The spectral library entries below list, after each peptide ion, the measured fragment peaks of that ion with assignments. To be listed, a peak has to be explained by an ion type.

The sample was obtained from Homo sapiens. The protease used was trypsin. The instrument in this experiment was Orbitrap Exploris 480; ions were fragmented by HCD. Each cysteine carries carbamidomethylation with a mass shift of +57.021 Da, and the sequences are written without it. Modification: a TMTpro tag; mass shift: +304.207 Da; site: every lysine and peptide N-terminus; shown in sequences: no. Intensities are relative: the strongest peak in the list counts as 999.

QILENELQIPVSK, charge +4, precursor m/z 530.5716
169.134 358 int. PV-28
197.128 182 int. PV
215.139 56 int. LE-28
216.098 59 int. EN-28
225.124 55 int. LE-18
226.082 123 int. EN-18
242.150 145 int. LQ
243.134 88 int. LE
244.093 252 int. EN
305.214 220 tag ion
355.125 95 int. ENE-18
357.176 114 int. LEN
367.740 77 y4(2+)
373.135 86 int. ENE
405.278 83 a1
433.273 999 b1
451.320 341 y1
452.284 43 int. LQIP
485.236 48 int. NELQ
518.362 130 a2
538.352 796 y2
546.357 812 b2
637.421 179 y3
659.441 388 b3
716.462 43 y4-18
734.473 497 y4
788.485 285 b4
902.531 90 b5
1031.570 193 b6
How sure: 99%

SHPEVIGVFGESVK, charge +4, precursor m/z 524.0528
110.071 212 immonium H
120.081 572 immonium F
159.076 25 int. GE-28
159.113 190 int. SV-28
177.102 20 int. FG-28
187.071 86 int. GE
187.108 32 int. SV
199.108 24 int. PE-28
205.097 54 int. FG
227.103 92 int. PE
256.093 62 int. GES-18
265.156 50 b2(2+)
274.103 33 int. GES
305.214 83 tag ion
326.171 71 int. PEV
378.204 999 b4(2+)
392.246 57 b1
418.733 21 b5-18(2+)
427.738 563 b5(2+)
451.320 883 y1
484.280 139 b6(2+)
496.277 40 int. PEVIG
501.311 57 a2
511.295 50 b2-18
512.791 701 b7(2+)
529.305 359 b2
550.388 143 y2
562.325 116 b8(2+)
635.859 22 b9(2+)
637.420 122 y3
755.401 49 b4
854.469 39 b5
1024.575 23 b7
How sure: 99%

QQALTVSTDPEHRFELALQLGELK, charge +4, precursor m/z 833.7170
110.071 292 immonium H
120.081 233 immonium F
187.071 89 int. GE
197.129 120 int. LT-18
213.087 76 int. DP
215.139 74 int. LT
242.150 125 int. LQ
305.215 211 tag ion
433.273 238 b1
451.320 999 y1
561.332 367 b2
564.404 519 y2
632.369 661 b3
682.020 157 b15(3+)
693.447 164 y3
719.714 137 b16(3+)
743.393 152 b17(3+)
745.453 360 b4
750.468 804 y4
796.373 98 int. PEHRFE
828.491 232 b5-18
846.501 261 b5
863.553 278 y5
945.569 89 b6
1022.527 98 b15(2+)
1032.597 83 b7
1042.595 124 y15(2+)
1079.069 87 b16(2+)
1114.587 217 b17(2+)
1171.136 98 b18(2+)
1248.677 227 b9
How sure: 99%